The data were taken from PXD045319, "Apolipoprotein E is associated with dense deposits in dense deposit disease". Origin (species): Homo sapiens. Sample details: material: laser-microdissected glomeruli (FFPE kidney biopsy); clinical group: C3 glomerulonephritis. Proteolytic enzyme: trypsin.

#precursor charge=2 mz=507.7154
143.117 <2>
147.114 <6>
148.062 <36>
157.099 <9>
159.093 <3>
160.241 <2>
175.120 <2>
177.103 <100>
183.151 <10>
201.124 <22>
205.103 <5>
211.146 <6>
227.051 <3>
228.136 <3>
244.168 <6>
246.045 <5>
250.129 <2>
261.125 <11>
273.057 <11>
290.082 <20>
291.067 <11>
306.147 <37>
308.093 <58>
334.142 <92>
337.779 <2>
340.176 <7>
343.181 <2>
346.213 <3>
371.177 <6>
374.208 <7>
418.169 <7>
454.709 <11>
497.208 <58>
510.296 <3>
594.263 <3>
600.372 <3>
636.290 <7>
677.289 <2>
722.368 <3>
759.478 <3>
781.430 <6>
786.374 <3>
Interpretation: [+57.0215]-FEYPIC[+57.0215]E - likely, 65%
Marked peaks:
  177.103 a1
  334.142 b2
  308.093 y2
  497.208 b3
  306.147 a2
  148.062 y1
  290.082 y2-H2O
  261.125 int. YP
  183.151 int. PI-CO
  374.208 int. YPI
  211.146 int. PI
  371.177 int. PIC[+57.0215]
  594.263 b4